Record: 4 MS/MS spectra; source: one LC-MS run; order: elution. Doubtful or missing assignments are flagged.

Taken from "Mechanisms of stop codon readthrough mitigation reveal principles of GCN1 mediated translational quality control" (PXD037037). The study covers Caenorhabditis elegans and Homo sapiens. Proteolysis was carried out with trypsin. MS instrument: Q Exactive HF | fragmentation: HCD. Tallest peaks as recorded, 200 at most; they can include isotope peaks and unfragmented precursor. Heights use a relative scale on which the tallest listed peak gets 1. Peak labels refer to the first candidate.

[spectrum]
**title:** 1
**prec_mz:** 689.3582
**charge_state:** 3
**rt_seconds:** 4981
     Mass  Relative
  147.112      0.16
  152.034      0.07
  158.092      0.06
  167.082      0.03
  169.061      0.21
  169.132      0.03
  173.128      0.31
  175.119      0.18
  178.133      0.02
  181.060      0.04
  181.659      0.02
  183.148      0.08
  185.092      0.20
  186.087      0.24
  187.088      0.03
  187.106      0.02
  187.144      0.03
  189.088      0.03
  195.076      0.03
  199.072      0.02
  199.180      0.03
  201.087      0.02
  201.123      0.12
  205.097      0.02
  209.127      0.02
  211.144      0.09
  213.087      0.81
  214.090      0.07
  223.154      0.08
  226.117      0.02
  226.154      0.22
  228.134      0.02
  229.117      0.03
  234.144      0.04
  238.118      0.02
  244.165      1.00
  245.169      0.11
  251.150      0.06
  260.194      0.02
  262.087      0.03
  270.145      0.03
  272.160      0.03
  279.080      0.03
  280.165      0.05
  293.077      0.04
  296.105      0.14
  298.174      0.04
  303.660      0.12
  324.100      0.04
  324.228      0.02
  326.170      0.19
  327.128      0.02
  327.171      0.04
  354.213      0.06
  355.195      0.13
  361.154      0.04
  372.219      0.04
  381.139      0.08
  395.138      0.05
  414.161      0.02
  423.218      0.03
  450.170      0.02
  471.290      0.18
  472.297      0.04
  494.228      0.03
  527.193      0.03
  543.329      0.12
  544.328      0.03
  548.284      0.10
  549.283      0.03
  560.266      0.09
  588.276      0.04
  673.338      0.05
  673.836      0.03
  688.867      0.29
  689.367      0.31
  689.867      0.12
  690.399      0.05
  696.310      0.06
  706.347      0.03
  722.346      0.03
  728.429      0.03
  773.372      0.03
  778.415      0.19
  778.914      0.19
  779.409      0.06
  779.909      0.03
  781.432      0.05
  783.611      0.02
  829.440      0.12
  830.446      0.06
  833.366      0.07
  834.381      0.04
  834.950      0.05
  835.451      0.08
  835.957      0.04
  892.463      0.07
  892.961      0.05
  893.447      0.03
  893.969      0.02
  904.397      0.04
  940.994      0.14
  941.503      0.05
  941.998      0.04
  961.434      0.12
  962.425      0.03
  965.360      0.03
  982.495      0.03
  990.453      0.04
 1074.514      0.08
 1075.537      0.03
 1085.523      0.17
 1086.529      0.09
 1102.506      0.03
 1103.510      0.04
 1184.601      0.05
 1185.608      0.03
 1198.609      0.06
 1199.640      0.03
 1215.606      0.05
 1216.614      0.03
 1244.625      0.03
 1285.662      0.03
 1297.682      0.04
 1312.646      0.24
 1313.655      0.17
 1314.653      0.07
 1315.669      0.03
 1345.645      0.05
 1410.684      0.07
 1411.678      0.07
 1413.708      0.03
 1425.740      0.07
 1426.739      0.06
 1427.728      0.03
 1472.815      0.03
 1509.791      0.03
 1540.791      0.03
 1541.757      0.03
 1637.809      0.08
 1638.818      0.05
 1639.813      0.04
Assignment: not identified

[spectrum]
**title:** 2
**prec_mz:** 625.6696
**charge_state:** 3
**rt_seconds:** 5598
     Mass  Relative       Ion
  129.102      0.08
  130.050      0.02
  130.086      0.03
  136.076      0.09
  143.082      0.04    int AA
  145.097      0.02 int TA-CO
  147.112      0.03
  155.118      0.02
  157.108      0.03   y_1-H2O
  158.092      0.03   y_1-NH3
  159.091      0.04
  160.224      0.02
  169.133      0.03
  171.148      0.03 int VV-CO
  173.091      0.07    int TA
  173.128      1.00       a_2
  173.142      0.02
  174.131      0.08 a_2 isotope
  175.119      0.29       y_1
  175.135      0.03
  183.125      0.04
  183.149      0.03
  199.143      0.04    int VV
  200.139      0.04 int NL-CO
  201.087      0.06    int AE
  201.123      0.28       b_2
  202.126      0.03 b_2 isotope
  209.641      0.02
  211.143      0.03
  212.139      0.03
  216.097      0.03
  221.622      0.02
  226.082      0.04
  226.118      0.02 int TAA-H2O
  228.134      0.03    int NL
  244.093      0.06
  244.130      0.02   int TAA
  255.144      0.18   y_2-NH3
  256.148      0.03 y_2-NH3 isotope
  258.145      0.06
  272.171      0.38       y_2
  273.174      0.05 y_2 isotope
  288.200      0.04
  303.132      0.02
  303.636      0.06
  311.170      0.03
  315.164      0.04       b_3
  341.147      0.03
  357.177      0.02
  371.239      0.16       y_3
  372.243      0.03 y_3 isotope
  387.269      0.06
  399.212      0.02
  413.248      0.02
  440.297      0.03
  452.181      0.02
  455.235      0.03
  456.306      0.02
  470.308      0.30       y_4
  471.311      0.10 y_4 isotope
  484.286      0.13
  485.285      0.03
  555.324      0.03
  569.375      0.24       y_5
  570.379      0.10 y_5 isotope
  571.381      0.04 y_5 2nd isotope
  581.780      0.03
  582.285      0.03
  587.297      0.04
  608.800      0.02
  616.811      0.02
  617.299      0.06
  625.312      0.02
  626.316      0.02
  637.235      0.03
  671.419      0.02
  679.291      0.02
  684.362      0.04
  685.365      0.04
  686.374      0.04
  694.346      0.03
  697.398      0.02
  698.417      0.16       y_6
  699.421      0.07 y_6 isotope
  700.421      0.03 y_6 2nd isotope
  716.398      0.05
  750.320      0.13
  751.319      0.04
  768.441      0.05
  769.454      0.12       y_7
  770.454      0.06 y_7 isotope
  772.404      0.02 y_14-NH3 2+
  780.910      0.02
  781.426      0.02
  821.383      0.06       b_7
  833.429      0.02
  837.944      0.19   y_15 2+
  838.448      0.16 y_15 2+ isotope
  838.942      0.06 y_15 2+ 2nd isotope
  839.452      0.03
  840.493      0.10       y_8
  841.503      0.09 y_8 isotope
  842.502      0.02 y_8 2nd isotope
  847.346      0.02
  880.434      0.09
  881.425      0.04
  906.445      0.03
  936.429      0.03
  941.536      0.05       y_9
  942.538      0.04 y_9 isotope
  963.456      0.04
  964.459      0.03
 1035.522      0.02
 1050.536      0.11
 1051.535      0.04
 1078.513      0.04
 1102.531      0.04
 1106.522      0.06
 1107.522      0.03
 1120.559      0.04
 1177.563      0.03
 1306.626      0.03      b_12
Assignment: TVNELQNLTAAEVVVPR plus a sodium ion in place of a proton (+21.982 Da), site not determined
How sure: 0.90
Could also be: none in contention

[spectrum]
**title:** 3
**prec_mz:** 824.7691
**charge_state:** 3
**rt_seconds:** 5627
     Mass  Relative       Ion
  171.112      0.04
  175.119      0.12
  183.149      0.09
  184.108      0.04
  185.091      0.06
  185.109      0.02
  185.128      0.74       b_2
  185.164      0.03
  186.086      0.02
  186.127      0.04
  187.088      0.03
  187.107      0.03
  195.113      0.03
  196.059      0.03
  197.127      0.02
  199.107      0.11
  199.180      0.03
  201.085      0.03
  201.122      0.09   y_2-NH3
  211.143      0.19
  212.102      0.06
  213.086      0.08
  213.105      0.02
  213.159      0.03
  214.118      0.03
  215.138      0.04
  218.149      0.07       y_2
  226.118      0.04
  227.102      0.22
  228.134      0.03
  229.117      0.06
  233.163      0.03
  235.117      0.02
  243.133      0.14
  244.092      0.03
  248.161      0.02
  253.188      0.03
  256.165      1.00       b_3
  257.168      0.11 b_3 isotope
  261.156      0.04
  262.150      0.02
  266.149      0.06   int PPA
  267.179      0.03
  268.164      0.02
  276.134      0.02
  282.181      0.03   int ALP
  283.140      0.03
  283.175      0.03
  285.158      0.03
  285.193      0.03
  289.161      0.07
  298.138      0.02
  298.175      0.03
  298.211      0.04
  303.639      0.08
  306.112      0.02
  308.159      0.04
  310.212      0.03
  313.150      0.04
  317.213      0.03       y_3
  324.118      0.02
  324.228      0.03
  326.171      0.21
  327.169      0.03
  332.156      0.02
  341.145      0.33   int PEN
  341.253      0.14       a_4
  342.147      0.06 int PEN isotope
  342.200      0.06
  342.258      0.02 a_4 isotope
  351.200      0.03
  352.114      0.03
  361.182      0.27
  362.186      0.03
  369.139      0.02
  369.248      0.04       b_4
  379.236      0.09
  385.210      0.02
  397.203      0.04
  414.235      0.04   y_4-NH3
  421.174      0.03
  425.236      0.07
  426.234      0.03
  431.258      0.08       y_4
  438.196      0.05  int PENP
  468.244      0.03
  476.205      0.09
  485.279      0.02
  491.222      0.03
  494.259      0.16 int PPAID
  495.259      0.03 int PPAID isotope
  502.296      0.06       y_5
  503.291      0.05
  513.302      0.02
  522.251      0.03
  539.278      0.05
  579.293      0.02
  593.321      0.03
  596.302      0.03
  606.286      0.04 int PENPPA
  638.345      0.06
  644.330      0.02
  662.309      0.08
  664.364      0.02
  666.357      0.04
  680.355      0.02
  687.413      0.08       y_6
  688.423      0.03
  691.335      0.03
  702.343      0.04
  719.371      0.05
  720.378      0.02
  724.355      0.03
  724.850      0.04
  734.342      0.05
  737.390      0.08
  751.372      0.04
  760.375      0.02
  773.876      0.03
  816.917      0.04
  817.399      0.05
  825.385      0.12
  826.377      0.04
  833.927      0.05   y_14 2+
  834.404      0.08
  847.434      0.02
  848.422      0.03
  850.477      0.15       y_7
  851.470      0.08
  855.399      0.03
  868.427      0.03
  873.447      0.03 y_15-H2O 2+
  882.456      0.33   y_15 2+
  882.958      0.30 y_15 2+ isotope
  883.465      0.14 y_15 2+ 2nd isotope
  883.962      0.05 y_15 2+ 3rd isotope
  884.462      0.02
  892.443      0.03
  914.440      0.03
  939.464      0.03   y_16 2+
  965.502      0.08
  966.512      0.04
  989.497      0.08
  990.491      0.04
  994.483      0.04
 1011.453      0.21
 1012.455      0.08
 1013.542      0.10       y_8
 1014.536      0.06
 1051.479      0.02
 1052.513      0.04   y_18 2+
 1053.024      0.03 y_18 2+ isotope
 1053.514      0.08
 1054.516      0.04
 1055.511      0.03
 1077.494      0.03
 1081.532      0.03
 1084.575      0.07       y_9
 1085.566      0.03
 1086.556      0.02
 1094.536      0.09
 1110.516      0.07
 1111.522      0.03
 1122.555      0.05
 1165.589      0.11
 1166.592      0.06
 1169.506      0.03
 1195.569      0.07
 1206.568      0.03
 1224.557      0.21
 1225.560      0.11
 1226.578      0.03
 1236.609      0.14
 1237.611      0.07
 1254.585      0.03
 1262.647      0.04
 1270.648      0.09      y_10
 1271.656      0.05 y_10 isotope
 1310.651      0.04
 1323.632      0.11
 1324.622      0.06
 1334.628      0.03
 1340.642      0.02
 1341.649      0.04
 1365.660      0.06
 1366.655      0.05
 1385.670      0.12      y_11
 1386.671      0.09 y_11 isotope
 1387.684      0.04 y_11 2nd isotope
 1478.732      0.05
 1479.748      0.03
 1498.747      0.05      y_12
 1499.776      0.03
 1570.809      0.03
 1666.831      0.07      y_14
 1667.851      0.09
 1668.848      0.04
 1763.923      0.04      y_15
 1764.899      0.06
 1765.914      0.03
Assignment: LAALPENPPAIDWAYYK(cam)ANVAK
How sure: 0.90
Could also be: none in contention
Formula: C116H174N28O32; Calculated mass: 2471.2849 Da; Precursor mass error: +0.2 ppm; Order taken from the database: L1-A2, P5-E6, P9-A10, A21-K22

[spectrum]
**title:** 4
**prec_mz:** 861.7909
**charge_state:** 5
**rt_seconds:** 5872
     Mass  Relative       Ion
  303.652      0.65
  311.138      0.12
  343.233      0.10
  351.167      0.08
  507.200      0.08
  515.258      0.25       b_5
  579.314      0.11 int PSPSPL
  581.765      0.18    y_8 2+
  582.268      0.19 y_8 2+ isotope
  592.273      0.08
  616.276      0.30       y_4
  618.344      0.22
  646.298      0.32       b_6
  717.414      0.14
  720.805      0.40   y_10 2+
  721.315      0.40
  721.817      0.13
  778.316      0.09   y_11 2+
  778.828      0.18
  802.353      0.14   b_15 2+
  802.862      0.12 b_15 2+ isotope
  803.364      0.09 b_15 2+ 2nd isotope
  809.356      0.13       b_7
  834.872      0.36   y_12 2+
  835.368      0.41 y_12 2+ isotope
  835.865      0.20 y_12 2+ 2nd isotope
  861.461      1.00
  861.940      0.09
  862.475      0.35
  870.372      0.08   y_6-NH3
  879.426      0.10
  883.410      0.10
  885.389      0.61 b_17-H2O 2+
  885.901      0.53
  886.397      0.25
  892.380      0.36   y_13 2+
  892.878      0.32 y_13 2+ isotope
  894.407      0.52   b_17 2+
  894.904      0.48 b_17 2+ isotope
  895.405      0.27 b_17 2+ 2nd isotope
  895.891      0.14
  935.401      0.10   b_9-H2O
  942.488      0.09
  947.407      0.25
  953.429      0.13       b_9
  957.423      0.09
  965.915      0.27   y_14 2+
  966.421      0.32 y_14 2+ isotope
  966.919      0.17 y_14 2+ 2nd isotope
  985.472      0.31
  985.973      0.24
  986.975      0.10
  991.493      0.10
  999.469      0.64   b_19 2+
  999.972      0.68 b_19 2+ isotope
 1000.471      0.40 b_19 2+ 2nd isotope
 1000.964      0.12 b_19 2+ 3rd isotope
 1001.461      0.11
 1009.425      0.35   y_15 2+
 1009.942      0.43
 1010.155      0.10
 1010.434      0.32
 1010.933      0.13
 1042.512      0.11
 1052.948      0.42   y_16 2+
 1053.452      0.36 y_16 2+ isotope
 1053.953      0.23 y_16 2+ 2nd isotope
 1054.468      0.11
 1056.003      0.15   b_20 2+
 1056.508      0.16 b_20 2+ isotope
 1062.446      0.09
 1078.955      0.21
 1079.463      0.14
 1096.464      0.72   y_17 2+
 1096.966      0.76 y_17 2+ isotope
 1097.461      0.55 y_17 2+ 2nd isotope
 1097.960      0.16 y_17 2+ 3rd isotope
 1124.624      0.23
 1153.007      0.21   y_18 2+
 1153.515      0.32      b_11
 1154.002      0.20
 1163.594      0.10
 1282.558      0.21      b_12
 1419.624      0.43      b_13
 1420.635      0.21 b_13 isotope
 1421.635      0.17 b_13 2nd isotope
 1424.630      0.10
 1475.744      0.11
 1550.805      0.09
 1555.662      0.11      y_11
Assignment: RSAAEMYGSVTEHPSPSPLLSSSFDLDYDFQRDYYDR as its M+3 isotope
How sure: 0.99
Could also be: none in contention
Formula: C189H273N49O65S; Calculated mass: 4300.9284 Da; Order taken from the database: R1-E5, G8-S9, V10-T11, P14-S15, P16-S17, P18-L19, Y28-D29, F30-D33, Y34-R37